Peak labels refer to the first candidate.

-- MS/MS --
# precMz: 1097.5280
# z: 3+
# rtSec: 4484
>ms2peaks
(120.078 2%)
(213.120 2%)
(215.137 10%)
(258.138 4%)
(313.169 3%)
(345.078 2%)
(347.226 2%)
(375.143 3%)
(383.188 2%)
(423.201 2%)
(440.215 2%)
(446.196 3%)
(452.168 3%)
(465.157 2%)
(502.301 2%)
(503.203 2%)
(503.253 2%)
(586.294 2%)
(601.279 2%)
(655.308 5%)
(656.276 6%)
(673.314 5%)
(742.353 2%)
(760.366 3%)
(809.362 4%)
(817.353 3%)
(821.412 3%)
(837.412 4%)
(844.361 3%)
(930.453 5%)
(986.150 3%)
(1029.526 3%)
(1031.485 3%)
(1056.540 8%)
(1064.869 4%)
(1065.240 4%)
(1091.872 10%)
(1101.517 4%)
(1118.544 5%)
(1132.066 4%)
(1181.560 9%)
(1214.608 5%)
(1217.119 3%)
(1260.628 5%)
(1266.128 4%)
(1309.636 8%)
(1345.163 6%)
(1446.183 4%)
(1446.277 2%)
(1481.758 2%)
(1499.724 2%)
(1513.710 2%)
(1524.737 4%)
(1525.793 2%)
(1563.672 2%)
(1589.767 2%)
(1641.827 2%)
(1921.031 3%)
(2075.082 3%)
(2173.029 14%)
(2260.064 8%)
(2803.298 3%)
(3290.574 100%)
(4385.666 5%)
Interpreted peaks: 215.137 [a2], 383.188 [b4-18], 440.215 [PLND internal], 655.308 [b7-18], 656.276 [b7-17], 673.314 [b7], 817.353 [b9], 821.412 [y15^2+], 930.453 [b10], 1031.485 [b11], 1056.540 [y9], 1064.869 [precursor-98^3+], 1091.872 [precursor-17^3+], 1101.517 [b12-17], 1118.544 [b12], 1132.066 [y22-98^2+], 1214.608 [y11], 1217.119 [y24-98^2+], 1260.628 [y25-98^2+], 1266.128 [y24^2+], 1309.636 [y25^2+], 1345.163 [y26^2+], 1499.724 [b30-17^2+], 1524.737 [y30^2+], 1641.827 [y15], 2075.082 [y20-98], 2173.029 [y20], 2260.064 [y21], 2803.298 [y27], 3290.574 [precursor]
Peptide call: EISASNASGLTSPGPLS[Phospho]PSDKGTPLNDDLIEK (prob. 0.85)
Mods: phosphorylation on S17
Formula: C136H225N36O56P
Calculated monoisotopic mass: 3289.5603 Da
Precursor mass error: +0.6 ppm
Neutral mass: 3289.562 Da
Order not fixed by the main ion series: E1-I2, S3-S5, P13-S17, P18-K21, G22-T23, P24-K32

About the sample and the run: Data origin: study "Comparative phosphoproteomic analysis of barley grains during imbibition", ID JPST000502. Recorded for this sample: organism: Hordeum vulgare; strain: Golden Promise; material: embryo; extract: phosphopeptide enrichment (HAMMOC, titania). The digest was prepared with trypsin. For these measurements the instrument was TripleTOF 5600.